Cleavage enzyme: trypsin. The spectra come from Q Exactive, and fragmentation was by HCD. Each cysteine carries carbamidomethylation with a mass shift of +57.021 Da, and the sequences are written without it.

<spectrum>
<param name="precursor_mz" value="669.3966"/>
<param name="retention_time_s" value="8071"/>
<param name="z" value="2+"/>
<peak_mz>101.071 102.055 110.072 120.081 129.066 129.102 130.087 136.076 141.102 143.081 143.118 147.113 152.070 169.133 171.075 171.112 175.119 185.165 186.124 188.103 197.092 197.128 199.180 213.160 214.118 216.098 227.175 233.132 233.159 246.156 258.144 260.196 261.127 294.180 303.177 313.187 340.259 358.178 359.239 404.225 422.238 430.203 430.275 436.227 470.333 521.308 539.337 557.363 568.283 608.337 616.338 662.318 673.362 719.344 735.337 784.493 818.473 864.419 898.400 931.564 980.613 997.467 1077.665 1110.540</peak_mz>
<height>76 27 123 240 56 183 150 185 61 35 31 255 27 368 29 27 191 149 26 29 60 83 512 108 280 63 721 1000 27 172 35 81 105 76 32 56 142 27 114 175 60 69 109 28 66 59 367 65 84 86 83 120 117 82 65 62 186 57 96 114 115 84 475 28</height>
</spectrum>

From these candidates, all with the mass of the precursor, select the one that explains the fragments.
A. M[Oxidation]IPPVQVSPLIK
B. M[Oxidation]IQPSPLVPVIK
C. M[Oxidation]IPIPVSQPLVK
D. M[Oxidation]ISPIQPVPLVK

Answer: A
Tally of matched b and y ions: 10 for A, 5 for B, 6 for C and 4 for D.

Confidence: near certain, 99%
Annotated peaks: imm(Q) = 101.071; y1-H2O = 129.102; y1-NH3 = 130.087; y1 = 147.113; b2-CH4SO = 197.128; a2 = 233.132; y2 = 260.196; b2 = 261.127; b3-CH4SO = 294.180; b3 = 358.178; internal-PPVQ = 422.238; y4 = 470.333; internal-PPVQV = 521.308; y10++ = 539.337; y5 = 557.363; internal-PPVQVS = 608.337; y7 = 784.493; y9 = 980.613; y10 = 1077.665